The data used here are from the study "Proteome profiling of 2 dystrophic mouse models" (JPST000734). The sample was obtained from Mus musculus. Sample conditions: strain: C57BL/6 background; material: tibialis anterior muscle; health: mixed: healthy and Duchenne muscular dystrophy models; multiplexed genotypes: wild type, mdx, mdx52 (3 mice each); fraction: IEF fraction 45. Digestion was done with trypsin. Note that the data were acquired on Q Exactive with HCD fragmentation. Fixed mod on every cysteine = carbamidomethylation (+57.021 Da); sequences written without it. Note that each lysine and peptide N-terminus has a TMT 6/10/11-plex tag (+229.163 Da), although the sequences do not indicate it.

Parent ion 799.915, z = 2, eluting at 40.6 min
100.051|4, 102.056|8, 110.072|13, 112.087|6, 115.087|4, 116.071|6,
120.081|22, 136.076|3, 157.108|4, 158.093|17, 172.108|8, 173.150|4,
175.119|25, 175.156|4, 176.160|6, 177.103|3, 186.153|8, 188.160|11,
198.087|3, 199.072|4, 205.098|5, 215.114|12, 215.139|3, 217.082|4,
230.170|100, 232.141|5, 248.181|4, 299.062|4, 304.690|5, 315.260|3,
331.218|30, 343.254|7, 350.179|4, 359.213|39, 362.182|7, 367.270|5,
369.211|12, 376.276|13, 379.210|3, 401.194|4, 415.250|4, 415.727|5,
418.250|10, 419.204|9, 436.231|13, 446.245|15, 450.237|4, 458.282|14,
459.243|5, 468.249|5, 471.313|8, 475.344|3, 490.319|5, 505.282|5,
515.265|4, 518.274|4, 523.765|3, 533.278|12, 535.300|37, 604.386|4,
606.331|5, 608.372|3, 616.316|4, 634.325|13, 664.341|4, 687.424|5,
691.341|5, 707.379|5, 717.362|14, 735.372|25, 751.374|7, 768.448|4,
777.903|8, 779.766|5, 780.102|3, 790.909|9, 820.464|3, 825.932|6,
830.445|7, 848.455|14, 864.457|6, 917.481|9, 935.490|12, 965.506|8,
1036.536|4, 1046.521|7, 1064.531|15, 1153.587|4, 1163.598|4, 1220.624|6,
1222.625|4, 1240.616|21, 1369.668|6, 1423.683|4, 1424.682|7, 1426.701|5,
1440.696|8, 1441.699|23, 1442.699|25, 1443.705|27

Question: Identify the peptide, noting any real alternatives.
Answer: ESSTTLSEVGFGR [near certain, 99%]

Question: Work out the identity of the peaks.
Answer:
230.170,intact tag
359.213,b1
535.300,y5
331.218,a1
175.119,y1
735.372,b5
120.081,immonium F
1240.616,y12
158.093,y1-NH3
446.245,b2
1064.531,b8
848.455,b6
717.362,b5-H2O
634.325,b4
436.231,y4
935.490,b7
215.114,y2-NH3
533.278,b3
418.250,a2
790.909,prec-H2O^2
419.204,y4-NH3
917.481,b7-H2O
965.506,y9
102.056,immonium E
830.445,b6-H2O
751.374,y7
1046.521,b8-H2O
362.182,y3-NH3
112.087,immonium R-NH3
1220.624,b10
864.457,y8
707.379,a5
232.141,y2
205.098,int(GF)
505.282,a3
606.331,a4
217.082,int(SE)
616.316,b4-H2O
515.265,b3-H2O
664.341,y6
1036.536,a8
1153.587,y11
1163.598,b9
157.108,y1-H2O
199.072,int(SE-H2O)
518.274,y5-NH3
820.464,a6
177.103,int(GF-CO)
215.139,int(TL)
379.210,y3

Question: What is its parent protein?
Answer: Uncharacterized protein C4orf54 homolog (E0CYV9), residues 636 to 648.

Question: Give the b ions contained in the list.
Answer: b1, b2, b3, b4, b5, b6, b7, b8, b9 and b10.